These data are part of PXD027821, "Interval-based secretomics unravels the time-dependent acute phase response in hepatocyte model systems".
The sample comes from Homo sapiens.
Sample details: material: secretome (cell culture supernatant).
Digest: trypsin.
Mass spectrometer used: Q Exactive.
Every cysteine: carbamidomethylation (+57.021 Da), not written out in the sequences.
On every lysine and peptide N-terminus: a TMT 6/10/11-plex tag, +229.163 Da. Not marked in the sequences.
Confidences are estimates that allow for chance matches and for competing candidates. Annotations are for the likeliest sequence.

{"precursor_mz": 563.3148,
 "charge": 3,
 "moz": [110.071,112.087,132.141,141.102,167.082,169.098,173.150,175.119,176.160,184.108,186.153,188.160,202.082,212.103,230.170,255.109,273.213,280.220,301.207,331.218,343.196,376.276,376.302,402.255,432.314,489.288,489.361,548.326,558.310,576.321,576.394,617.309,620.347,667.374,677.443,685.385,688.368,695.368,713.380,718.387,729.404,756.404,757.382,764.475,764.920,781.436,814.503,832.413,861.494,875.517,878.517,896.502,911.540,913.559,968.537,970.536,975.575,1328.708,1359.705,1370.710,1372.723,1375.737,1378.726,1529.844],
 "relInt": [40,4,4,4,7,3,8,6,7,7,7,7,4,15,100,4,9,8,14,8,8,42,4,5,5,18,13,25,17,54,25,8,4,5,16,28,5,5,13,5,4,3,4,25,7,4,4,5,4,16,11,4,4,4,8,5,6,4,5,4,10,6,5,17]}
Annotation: 110.071: imm. H, 184.108: PN-CO internal, 202.082: NS internal, 212.103: PN internal, 230.170: tag ion, 273.213: a1, 301.207: b1, 376.276: y1, 402.255: b2, 489.288: b3, 489.361: y2, 548.326: a4, 558.310: b4-H2O, 576.321: b4, 576.394: y3, 677.443: y4, 685.385: a5, 695.368: b5-H2O, 713.380: b5, 764.475: y5, 861.494: y6-NH3, 878.517: y6, 975.575: y7, 1370.710: y11-NH3
What it could be:
- ATSSHPNSTSLK | 0.99
Modified residues: only the fixed ones
Formula: C66[13C]8H124N18[15N]2O24
Theoretical neutral mass: 1686.9306 Da
Matched intensity: 67%
Cleavages seen: 11 of 11
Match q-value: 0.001
From protein: E3 ubiquitin/ISG15 ligase TRIM25 (TRIM25, Q14258)
Organism: Homo sapiens